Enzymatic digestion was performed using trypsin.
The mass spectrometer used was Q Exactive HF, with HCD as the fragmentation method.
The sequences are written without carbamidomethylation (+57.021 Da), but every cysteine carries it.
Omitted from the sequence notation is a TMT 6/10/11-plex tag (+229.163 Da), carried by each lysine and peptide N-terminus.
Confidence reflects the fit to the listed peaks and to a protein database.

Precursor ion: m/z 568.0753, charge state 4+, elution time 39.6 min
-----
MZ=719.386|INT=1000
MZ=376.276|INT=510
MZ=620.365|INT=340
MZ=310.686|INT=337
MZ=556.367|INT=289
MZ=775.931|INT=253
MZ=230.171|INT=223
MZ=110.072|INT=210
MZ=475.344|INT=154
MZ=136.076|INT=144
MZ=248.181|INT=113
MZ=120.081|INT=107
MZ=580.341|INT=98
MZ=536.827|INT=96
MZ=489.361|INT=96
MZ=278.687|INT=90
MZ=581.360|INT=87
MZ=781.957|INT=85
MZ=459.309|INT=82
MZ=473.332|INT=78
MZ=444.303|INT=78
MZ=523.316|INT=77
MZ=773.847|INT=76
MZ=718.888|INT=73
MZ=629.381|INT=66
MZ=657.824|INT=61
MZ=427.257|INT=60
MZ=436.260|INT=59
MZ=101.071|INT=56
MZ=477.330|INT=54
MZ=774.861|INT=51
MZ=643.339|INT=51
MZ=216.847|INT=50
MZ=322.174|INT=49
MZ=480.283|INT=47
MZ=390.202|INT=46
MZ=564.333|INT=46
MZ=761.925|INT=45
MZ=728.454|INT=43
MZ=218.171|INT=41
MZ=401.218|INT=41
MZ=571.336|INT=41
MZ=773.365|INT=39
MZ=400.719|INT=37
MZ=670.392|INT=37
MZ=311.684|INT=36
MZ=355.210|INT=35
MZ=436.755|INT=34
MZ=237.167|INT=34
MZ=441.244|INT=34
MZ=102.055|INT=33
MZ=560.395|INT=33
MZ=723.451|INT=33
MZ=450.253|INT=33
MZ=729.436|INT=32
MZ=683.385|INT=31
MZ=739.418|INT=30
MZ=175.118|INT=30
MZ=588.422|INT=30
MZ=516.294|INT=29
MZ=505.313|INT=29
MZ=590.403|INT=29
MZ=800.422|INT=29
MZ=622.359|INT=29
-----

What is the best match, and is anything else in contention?
EKENLSYDLVPM[+15.9949]K
Confidence in the match: 0.99
Runners-up: none found

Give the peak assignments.
376.276 y1 | 523.316 y2 | 620.365 y3 | 310.686 y3++ | 480.283 b4++ | 536.827 b5++ | 580.341 b6++ | 719.386 b8++ | 775.931 b9++ | 556.367 y3-CH4SO | 278.687 y3-CH4SO++ | 571.336 b6-H2O++ | 102.055 immonium E | 136.076 immonium Y | 230.171 whole tag